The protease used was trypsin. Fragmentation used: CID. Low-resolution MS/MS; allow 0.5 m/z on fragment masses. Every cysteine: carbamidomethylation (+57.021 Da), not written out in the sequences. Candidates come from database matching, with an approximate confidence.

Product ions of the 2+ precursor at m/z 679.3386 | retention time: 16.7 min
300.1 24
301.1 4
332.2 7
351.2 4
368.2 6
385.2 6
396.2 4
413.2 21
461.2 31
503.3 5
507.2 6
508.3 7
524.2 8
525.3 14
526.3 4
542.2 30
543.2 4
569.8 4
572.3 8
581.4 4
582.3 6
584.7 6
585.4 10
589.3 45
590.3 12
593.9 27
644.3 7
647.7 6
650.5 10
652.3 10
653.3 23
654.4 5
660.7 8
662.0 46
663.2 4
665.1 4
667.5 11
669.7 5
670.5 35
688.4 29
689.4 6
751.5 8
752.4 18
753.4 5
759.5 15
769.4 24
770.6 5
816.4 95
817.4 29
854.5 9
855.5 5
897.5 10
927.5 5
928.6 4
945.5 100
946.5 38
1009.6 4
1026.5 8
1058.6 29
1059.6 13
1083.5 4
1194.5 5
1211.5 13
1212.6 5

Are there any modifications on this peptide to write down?
No, none to report.

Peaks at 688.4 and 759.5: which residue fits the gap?
The spacing of 71.1 matches alanine (A), whose residue mass is 71.0.

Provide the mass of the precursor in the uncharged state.
Evaluating 2 × (m/z − 1.00728) gives 1356.663 Da.

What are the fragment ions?
332.2 (y3+) | 461.2 (y4+) | 589.3 (y5+) | 688.4 (y6+) | 759.5 (y7+) | 816.4 (y8+) | 945.5 (y9+) | 1058.6 (y10+) | 593.9 (y11++) | 300.1 (b3+) | 413.2 (b4+) | 542.2 (b5+) | 769.4 (b8+) | 897.5 (b9+) | 1026.5 (b10+) | 1083.5 (b11+) | 1211.5 (b12+) | 572.3 (y5-NH3+) | 927.5 (y9-H2O+) | 396.2 (b4-NH3+) | 524.2 (b5-H2O+) | 525.3 (b5-NH3+) | 582.3 (b6-NH3+) | 652.3 (b7-H2O+) | 653.3 (b7-NH3+) | 752.4 (b8-NH3+) | 1194.5 (b12-NH3+) | 385.2 (a4+) | 670.5 (parent-H2O++) | 526.3 (b5-NH3+ iso1) | 543.2 (b5+ iso1) | 590.3 (y5+ iso1) | 654.4 (b7-NH3+ iso1) | 689.4 (y6+ iso1) | 753.4 (b8-NH3+ iso1) | 770.6 (b8+ iso1) | 817.4 (y8+ iso1) | 946.5 (y9+ iso1) | 1059.6 (y10+ iso1) | 1212.6 (b12+ iso1)

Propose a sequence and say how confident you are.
{"GNQIEGAVQEGQK": "confident"}